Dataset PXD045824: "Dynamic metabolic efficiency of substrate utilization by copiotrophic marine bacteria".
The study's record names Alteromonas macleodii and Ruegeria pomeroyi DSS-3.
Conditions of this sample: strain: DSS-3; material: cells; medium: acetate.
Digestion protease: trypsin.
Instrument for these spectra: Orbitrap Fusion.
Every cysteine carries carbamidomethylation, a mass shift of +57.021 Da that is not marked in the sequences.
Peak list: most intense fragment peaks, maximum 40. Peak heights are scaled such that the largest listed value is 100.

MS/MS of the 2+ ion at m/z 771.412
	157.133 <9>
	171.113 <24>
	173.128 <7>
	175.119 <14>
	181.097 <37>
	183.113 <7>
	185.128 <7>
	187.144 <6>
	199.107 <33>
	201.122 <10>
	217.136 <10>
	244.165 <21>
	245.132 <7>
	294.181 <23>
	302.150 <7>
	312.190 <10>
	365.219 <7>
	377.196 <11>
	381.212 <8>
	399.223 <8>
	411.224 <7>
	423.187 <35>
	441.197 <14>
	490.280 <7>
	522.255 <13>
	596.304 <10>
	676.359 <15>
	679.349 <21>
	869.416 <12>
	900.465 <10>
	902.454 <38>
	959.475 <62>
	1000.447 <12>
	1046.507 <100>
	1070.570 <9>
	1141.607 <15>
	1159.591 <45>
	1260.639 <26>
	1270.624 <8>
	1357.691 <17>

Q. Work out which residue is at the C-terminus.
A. Arginine (R).

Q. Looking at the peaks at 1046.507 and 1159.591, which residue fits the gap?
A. Taking the difference yields 113.084, in agreement with leucine or isoleucine (L/I), residue mass 113.084.

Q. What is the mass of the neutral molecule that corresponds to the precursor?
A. 1540.809 Da, the result of (m/z minus 1.00728) times 2.

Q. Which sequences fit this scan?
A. IAPTLSGPEWIMAR
Estimated confidence: high, 99%
Runners-up: none found

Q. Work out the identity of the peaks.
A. a2 157.13; int PT-CO 171.11; int LS-CO 173.13; y1 175.12; int PT-H2O 181.10; int LS-H2O 183.11; b2 185.13; int PT 199.11; int LS 201.12; int IM-CO 217.14; int IM 245.13; int PTL-H2O 294.18; int PTL 312.19; b4-H2O 365.22; y3 377.20; int PTLS 399.22; y4 490.28; y5 676.36; y12++ 679.35; y7 902.45; y8 959.48; y9 1046.51; y10 1159.59; y11 1260.64; y12 1357.69